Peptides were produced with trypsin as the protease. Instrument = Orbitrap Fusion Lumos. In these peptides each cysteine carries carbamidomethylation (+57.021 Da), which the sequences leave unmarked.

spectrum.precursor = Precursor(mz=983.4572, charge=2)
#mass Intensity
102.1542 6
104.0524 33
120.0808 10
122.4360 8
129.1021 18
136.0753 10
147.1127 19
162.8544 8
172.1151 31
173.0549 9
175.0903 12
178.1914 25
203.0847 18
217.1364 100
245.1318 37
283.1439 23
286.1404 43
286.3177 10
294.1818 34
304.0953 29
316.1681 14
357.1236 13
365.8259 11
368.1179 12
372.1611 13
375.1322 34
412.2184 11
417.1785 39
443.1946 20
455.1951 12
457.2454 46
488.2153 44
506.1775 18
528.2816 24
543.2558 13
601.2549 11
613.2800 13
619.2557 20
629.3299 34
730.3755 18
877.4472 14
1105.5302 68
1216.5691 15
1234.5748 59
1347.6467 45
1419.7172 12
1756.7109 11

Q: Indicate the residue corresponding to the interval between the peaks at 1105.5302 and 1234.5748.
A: That is a gap of 129.0446, so it matches glutamate (E) (residue mass 129.0426).

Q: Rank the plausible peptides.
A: MLGDMAIEGGNFTTAYFK (confidence 98%)

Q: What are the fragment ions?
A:
104.0524  imm(M)
120.0808  imm(F)
129.1021  y1-H2O
136.0753  imm(Y)
147.1127  y1
173.0549  int GD
175.0903  int MA-CO
203.0847  int MA
217.1364  a2
245.1318  b2
286.1404  int LGD
294.1818  y2
304.0953  int GDM
316.1681  int MAI
375.1322  int GDMA
417.1785  b4
457.2454  y3
528.2816  y4
601.2549  b6-H2O
619.2557  b6
629.3299  y5
730.3755  y6
877.4472  y7
1105.5302  y10
1216.5691  y11-H2O
1234.5748  y11
1347.6467  y12

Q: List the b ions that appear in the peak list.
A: b2, b4 and b6.

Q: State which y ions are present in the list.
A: y1, y2, y3, y4, y5, y6, y7, y10, y11 and y12.

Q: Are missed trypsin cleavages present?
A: None.

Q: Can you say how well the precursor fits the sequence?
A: Calculation gives m/z 983.4579, hence an error of -0.7 ppm.